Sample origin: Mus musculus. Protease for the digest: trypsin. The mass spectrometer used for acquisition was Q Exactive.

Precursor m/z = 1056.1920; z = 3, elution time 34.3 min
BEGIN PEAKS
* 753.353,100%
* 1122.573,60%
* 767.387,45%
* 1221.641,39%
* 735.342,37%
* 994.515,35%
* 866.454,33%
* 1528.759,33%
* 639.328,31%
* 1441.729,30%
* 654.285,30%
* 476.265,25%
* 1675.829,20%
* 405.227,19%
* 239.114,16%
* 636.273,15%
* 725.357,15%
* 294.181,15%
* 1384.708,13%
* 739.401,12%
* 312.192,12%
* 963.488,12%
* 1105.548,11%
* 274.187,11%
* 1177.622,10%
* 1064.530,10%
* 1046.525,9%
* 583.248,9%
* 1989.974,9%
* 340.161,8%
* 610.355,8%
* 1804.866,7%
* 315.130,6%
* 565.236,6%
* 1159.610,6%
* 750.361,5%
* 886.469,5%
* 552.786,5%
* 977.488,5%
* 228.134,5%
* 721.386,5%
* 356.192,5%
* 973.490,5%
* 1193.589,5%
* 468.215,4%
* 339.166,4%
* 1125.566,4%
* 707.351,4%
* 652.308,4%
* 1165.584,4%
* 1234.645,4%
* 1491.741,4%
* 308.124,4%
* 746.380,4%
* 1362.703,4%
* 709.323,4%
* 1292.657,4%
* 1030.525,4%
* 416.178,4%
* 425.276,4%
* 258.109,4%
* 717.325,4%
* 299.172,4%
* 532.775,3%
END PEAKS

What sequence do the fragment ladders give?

At charge 3+, a precursor m/z of 1056.1920 gives a neutral mass of 3165.554 Da.

With water plus a proton (19.018) as the starting point, the y ladder from the C-terminus reads:
y2 274.187: +255.169 = a gap (could be R + V, in either order)
y3 405.227: +131.040 = M
y4 476.265: +71.038 = A
y5 639.328: +163.063 = Y
y6 767.387: +128.059 = Q
y7 866.454: +99.067 = V
y8 994.515: +128.061 = Q
y9 1122.573: +128.058 = Q
y10 1221.641: +99.068 = V
y11 1384.708: +163.067 = Y
y12 1441.729: +57.021 = G
y13 1528.759: +87.030 = S
y14 1675.829: +147.070 = F
y15 1804.866: +129.037 = E
Whole peptide (MH+) minus the last y ion: 1361.70 = an unassigned stretch

b series from the N-terminal end, starting value H+ (1.007):
b2 239.114: +238.107 = a gap (could be H + T, in either order)
b3 340.161: +101.047 = T
b5 583.248: +243.087 = a gap (could be D + Q, or E + N, or G + W, in either order)
b6 654.285: +71.037 = A
b7 753.353: +99.068 = V
b9 963.488: +210.135 = a gap (could be L/I + P, in either order)
b10 1064.530: +101.042 = T
b11 1177.622: +113.092 = L/I
b12 1234.645: +57.023 = G
b13 1362.703: +128.058 = Q
b14 1491.741: +129.038 = E

Result: <238.107>T<243.087>AV<210.135>TLGQEFSGYVQQVQYAM<255.169>, incomplete where a mass is shown. Each L may be isoleucine.

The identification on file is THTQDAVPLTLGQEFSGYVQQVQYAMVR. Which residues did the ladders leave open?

238.107 = TH (calculated 238.107)
243.087 = QD (calculated 243.086)
210.135 = PL (calculated 210.137)
255.169 = VR (calculated 255.170)
Calculated mass 3165.555 Da; observed 3165.554 Da.

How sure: secure
Assigned peaks: 228.134 (int VQ); 239.114 (b2); 258.109 (int QE); 274.187 (y2); 294.181 (int PLT-H2O); 299.172 (int LGQ); 308.124 (int SGY); 312.192 (int PLT); 315.130 (int QDA); 340.161 (b3); 356.192 (int VQQ); 405.227 (y3); 416.178 (int TQDA); 425.276 (int PLTL); 476.265 (y4); 532.775 (b10²⁺); 565.236 (b5-H2O); 583.248 (b5); 610.355 (int PLTLGQ); 636.273 (b6-H2O); 639.328 (y5); 654.285 (b6); 725.357 (a7); 735.342 (b7-H2O); 746.380 (b14²⁺); 750.361 (y6-NH3); 753.353 (b7); 767.387 (y6); 866.454 (y7); 963.488 (b9); 977.488 (y8-NH3); 994.515 (y8); 1046.525 (b10-H2O); 1064.530 (b10); 1105.548 (y9-NH3); 1122.573 (y9); 1159.610 (b11-H2O); 1177.622 (b11); 1221.641 (y10); 1234.645 (b12); 1292.657 (y23²⁺); 1362.703 (b13); 1384.708 (y11); 1441.729 (y12); 1491.741 (b14); 1528.759 (y13); 1675.829 (y14); 1804.866 (y15)